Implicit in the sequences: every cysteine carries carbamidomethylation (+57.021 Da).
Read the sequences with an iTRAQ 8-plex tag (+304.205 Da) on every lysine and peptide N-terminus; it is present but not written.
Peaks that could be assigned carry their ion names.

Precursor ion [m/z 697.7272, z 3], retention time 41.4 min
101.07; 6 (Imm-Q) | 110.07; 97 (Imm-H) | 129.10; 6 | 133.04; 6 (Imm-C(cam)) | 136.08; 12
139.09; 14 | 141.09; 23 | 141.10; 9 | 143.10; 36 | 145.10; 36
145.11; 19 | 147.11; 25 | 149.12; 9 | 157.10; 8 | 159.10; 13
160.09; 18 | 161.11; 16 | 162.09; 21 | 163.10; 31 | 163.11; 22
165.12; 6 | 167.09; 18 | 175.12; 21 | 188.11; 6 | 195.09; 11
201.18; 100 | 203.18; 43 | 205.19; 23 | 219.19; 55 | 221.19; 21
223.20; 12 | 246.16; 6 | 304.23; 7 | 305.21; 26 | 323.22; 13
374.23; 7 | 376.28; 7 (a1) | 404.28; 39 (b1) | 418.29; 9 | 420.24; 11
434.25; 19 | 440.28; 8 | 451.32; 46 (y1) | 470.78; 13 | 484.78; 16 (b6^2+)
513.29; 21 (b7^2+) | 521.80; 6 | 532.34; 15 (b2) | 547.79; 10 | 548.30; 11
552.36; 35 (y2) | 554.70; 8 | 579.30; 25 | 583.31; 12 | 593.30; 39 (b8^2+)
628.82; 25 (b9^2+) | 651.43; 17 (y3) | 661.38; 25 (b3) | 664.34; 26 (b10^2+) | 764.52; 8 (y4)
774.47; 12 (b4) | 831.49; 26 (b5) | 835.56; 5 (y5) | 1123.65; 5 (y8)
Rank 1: VQELGHGCAALVTK - confident, 99%
Calculated monoisotopic mass: 2090.1768 Da; Error: -8.1 ppm; Bond coverage: 13 of 13; Source protein: Talin-1 (TLN1, Q9Y490); Protein positions: 1920-1933; Species: Homo sapiens; Precursor neutral mass: 2090.160 Da; Residues whose order the peaks leave open: none

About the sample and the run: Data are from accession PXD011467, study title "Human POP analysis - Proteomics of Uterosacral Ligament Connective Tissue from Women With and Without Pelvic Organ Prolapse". Sample: Homo sapiens. Sample details: material: uterosacral ligament connective tissue. Digested with trypsin. Note that the instrument was Q Exactive.